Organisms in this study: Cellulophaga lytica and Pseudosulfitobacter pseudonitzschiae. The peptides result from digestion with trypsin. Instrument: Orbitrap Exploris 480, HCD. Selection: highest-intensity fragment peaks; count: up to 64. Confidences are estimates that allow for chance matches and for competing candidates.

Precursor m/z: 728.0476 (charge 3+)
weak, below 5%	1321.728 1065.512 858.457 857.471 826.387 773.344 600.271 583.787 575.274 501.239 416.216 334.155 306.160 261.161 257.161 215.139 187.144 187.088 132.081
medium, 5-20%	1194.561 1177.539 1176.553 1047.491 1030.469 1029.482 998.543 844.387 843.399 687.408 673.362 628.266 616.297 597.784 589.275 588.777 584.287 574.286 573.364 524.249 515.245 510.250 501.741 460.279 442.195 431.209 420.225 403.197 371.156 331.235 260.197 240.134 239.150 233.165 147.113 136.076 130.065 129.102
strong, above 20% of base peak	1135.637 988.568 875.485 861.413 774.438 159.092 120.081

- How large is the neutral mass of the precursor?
  2181.121 Da, found by subtracting 1.00728 from the m/z and multiplying the difference by 3.

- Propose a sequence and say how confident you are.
  QKYPGTDAWFITSNLEALK - very strong

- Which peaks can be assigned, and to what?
  b2-H2O++ (120.081), y1-H2O+ (129.102), imm. Y (136.076), y1+ (147.113), imm. W (159.092), internal IT-CO (187.144), internal IT (215.139), internal FI-CO (233.165), b2-H2O+ (239.150), b2-NH3+ (240.134), b2+ (257.161), y2+ (260.197), internal FI (261.161), internal WF-CO (306.160), y3+ (331.235), internal WF (334.155), internal PGTD (371.156), b3-NH3+ (403.197), internal ITSN (416.216), b3+ (420.225), b8++ (431.209), internal PGTDA (442.195), y4+ (460.279), b9-H2O++ (515.245), b9++ (524.249), y5+ (573.364), b10-H2O++ (588.777), b10-NH3++ (589.275), b10++ (597.784), y6+ (687.408), b7-NH3+ (773.344), y7+ (774.438), b8-H2O+ (843.399), b8-NH3+ (844.387), y8-H2O+ (857.471), y8-NH3+ (858.457), b8+ (861.413), y8+ (875.485), y9+ (988.568), b9-H2O+ (1029.482), b9-NH3+ (1030.469), b9+ (1047.491), y10+ (1135.637), b10-H2O+ (1176.553), b10-NH3+ (1177.539), b10+ (1194.561), y11+ (1321.728)